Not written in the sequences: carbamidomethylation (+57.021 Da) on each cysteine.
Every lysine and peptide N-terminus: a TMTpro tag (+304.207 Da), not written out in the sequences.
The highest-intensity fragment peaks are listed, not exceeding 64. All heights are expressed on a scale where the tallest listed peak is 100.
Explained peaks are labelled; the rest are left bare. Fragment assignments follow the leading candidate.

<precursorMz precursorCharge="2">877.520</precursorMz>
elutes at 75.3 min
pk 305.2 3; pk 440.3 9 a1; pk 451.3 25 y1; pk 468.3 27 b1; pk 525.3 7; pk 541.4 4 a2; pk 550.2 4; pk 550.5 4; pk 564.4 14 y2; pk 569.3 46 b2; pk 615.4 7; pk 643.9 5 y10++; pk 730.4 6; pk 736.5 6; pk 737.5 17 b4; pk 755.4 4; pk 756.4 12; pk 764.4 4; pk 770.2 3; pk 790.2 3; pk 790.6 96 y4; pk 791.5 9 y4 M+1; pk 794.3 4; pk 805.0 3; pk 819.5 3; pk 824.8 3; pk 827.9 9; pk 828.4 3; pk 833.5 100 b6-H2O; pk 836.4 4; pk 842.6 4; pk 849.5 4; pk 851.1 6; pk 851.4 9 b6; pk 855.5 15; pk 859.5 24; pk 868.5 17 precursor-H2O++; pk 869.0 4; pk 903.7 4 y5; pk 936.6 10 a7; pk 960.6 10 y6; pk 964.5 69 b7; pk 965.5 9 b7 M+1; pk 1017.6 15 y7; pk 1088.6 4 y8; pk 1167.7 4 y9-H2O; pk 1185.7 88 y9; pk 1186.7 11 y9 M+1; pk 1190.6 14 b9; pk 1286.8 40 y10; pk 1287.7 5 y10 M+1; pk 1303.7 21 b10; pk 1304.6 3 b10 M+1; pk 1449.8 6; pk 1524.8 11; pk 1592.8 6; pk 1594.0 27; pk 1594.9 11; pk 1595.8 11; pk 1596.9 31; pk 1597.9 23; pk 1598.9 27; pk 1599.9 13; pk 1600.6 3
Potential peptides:
- YTPAGGLPELK (prob. 99%)
Modified residues: only the fixed ones; Molecular formula: C69[13C]14H134N14[15N]4O22; Monoisotopic mass: 1753.0271 Da; Intensity explained: 68%; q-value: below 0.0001; Order not fixed by the main ion series: P8-E9

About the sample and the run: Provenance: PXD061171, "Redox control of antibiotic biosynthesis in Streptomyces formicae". The biological source of the sample is Streptomyces formicae. Sample conditions: material: whole-cell biomass; medium: SFM agar; time: 5 days growth. Digestion enzyme: trypsin. Data were collected with CID fragmentation on Orbitrap Eclipse. Fragment m/z values are accurate only to about 0.5.